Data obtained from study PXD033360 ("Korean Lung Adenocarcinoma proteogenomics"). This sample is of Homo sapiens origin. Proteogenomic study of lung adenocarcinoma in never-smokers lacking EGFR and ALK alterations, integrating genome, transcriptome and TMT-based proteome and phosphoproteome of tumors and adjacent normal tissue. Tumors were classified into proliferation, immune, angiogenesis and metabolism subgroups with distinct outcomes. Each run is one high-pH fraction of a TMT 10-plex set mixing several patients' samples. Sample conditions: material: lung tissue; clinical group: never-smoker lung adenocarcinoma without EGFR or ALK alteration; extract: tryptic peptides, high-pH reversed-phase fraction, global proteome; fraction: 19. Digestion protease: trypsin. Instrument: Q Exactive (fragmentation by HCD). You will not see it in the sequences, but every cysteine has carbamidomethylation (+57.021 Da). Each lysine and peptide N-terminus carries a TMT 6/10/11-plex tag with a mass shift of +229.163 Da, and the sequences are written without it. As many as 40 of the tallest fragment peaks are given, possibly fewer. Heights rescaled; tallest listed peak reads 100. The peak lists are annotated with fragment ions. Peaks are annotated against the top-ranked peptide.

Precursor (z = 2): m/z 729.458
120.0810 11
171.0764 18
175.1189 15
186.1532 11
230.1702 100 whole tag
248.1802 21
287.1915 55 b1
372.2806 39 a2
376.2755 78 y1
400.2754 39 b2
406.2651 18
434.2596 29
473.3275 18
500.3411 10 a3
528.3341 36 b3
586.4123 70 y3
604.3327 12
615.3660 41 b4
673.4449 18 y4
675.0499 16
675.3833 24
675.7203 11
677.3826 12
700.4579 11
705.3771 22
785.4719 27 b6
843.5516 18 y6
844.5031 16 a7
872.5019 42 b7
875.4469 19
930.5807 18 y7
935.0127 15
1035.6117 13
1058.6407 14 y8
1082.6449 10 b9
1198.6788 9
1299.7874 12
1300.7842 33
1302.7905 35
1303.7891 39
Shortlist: {"GIQSLGSPIK": 0.99}
Elemental formula: C60[13C]8H118N14[15N]2O18 | Share of listed intensity explained: 60% | Protein match: Sciellin (SCEL, O95171) | Position in protein: 306-315 | Protein's organism: Homo sapiens | Observed mass: 1456.901 Da